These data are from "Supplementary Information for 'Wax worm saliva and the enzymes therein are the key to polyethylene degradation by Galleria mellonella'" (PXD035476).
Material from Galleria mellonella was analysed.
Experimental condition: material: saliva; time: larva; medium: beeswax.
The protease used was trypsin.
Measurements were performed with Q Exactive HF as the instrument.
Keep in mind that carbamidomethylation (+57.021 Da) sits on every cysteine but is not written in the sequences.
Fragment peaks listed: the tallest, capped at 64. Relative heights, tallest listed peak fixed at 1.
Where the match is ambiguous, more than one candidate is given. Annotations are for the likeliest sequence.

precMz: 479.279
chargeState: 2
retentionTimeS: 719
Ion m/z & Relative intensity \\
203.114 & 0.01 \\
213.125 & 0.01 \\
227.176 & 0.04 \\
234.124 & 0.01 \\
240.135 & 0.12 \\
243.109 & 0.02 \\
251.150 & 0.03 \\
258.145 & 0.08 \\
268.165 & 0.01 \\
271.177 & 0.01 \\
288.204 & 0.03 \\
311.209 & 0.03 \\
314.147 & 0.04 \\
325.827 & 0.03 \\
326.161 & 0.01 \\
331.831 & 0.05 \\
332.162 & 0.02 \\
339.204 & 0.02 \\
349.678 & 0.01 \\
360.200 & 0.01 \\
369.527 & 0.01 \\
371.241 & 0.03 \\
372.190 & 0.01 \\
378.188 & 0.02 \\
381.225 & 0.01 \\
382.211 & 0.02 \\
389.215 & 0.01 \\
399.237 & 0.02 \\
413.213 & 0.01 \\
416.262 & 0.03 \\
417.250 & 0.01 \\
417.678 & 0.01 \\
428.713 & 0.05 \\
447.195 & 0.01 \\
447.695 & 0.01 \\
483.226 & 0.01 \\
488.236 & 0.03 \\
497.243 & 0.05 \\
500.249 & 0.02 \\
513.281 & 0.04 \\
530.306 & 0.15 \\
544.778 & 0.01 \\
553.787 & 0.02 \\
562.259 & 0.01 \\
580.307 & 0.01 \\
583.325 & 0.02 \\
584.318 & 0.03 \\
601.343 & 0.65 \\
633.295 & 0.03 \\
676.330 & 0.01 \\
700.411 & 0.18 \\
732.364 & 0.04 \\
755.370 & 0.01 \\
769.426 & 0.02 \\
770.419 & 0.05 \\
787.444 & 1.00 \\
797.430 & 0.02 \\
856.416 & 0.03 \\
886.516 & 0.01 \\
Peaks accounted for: 240.135 b(3)-18; 243.109 NQ internal; 258.145 b(3); 271.177 y(2)-17; 288.204 y(2); 314.147 ANQ internal; 339.204 b(4)-18; 372.190 SVAN internal; 399.237 y(3)-17; 413.213 VANQ internal; 416.262 y(3); 513.281 y(4)-17; 530.306 y(4); 584.318 y(5)-17; 601.343 y(5); 700.411 y(6); 769.426 y(7)-18; 770.419 y(7)-17; 787.444 y(7); 886.516 y(8)
Proposed sequence: AVSVANQIR
Posterior probability: 99%
Modifications: none; Chemical formula: C40H72N14O13; Theoretical neutral mass: 956.5403 Da; Share of listed intensity explained: 75%; Backbone bonds with an ion: 7 of 8; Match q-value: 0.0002; Protein: Gelsolin-like (LOC116413049, A0ABM3M9H5); Protein positions: 233-241; Measured neutral mass: 956.543 Da; Order not shown by the fragments: I8-R9